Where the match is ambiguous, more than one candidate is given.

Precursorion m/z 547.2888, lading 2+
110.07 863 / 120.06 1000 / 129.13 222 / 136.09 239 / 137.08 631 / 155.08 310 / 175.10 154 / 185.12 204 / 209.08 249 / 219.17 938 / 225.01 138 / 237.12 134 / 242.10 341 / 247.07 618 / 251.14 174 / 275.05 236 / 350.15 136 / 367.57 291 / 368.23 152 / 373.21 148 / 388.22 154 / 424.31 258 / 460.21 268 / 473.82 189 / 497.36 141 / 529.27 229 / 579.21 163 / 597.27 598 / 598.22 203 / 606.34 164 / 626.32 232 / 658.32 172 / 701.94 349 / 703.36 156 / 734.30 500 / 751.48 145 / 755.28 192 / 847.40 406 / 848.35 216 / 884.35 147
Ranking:
* FVIHHSMSK(+8) [very strong]
Chemical formula: C43[13C]6H76N12[15N]2O12S; Monoisotopic mass: 1092.5630 Da; Mass error: +0.1 ppm; Organism: Homo sapiens; Observed mass: 1092.563 Da; Residues the ladder does not order: none
Fragment assignments:
110.07 863 (Imm-H) / 120.06 1000 (?) / 129.13 222 (?) / 136.09 239 (?) / 137.08 631 (y1-H2O) / 155.08 310 (y1) / 175.10 154 (?) / 185.12 204 (?) / 209.08 249 (?) / 219.17 938 (a2) / 225.01 138 (y2-NH3) / 237.12 134 (?) / 242.10 341 (y2) / 247.07 618 (b2) / 251.14 174 (?) / 275.05 236 (?) / 350.15 136 (?) / 367.57 291 (y6++) / 368.23 152 (?) / 373.21 148 (y3) / 388.22 154 (?) / 424.31 258 (y7++) / 460.21 268 (y4) / 473.82 189 (y8++) / 497.36 141 (b4) / 529.27 229 (?) / 579.21 163 (y5-H2O) / 597.27 598 (y5) / 598.22 203 (y5 iso1) / 606.34 164 (a5) / 626.32 232 (?) / 658.32 172 (?) / 701.94 349 (?) / 703.36 156 (b6-H2O) / 734.30 500 (y6) / 751.48 145 (?) / 755.28 192 (?) / 847.40 406 (y7) / 848.35 216 (y7 iso1) / 884.35 147 (?)

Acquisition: organism=Homo sapiens. Spectra from Orbitrap Fusion. Fragments were measured at unit resolution, so match them within 0.5 m/z.